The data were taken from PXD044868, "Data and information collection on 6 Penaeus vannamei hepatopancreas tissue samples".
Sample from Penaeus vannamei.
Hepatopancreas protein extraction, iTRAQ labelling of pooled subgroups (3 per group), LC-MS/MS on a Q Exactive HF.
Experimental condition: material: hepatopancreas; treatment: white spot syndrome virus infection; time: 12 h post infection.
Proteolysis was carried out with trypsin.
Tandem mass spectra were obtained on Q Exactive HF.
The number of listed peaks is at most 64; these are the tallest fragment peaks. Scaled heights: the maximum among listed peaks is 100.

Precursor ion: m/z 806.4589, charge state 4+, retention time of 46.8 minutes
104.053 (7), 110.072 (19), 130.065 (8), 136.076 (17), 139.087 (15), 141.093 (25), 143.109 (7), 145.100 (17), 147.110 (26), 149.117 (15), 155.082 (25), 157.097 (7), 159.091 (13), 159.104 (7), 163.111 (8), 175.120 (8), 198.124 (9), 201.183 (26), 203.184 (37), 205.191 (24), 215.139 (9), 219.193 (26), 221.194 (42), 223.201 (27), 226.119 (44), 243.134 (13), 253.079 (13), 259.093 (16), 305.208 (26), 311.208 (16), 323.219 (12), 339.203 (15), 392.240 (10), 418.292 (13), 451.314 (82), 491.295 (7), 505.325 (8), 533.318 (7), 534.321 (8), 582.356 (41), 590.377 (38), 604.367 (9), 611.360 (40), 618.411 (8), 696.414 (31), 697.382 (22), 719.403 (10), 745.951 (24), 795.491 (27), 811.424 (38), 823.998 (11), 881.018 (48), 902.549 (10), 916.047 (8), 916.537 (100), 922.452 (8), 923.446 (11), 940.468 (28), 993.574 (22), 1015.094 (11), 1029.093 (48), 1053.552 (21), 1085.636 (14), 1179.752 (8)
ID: [+304.2054]-SILEK[+304.2054]PDVVGNAPGAILENDMK[+304.2054] [secure, 99%]
Mods: an iTRAQ 8-plex tag on the N-terminus, an iTRAQ 8-plex tag on K5 and an iTRAQ 8-plex tag on K22; Theoretical neutral mass: 3221.8098 Da; Error: -1.0 ppm; Matched intensity: 57%; Cleavages seen: 18 of 21; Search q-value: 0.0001; From protein: Uncharacterized protein (C7M84_008995, A0A3R7MC62); Taxon: Penaeus vannamei; Termini: one end was not made by the enzyme; Residues whose order the peaks leave open: E4-K5, P6-D7, P13-G14
Marked peaks: 104.053 (imm(M)), 155.082 (internal PG), 157.097 (internal VG), 215.139 (internal LE-CO), 226.119 (internal APG), 243.134 (internal LE), 339.203 (internal PGAI), 392.240 (b1), 451.314 (y1), 505.325 (b2), 582.356 (y2), 590.377 (b5^2+), 618.411 (b3), 696.414 (b7^2+), 697.382 (y3), 745.951 (b8^2+), 795.491 (b9^2+), 811.424 (y4), 823.998 (b10^2+), 881.018 (b11^2+), 916.537 (b12^2+), 922.452 (y5-H2O), 923.446 (y5-NH3), 940.468 (y5), 993.574 (b14^2+), 1029.093 (b15^2+), 1053.552 (y6), 1085.636 (b16^2+), 1179.752 (b5)